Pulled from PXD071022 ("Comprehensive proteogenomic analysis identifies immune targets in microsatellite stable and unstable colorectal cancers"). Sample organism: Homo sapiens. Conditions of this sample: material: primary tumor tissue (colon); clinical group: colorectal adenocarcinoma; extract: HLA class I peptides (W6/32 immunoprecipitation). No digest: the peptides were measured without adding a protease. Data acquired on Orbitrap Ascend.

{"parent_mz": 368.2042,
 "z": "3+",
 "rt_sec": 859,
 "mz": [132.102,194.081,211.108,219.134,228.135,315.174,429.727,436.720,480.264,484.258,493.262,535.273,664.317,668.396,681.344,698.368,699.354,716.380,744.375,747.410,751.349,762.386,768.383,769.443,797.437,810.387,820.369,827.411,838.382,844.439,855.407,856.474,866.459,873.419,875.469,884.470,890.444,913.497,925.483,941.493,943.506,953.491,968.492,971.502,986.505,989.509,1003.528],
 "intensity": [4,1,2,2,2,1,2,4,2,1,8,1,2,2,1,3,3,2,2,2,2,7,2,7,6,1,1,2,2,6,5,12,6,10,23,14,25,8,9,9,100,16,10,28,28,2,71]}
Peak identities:
y1 132.10
y2 219.13
y6 747.41
y7 875.47
y8 1003.53
b2 228.14
b5 668.40
b6 797.44
b7 884.47
b8 971.50
y7-17^2 429.73
y8-17 986.51
y8-18^2 493.26
b2-17 211.11
b7-18 866.46
b8-18 953.49
a6 769.44
a7 856.47
a8 943.51
Peptide: VQQRRESSL (firm)
Mods: none | Calculated mass: 1101.5891 Da | Cleavages seen: 7 of 8 | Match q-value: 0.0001 | Observed mass: 1101.591 Da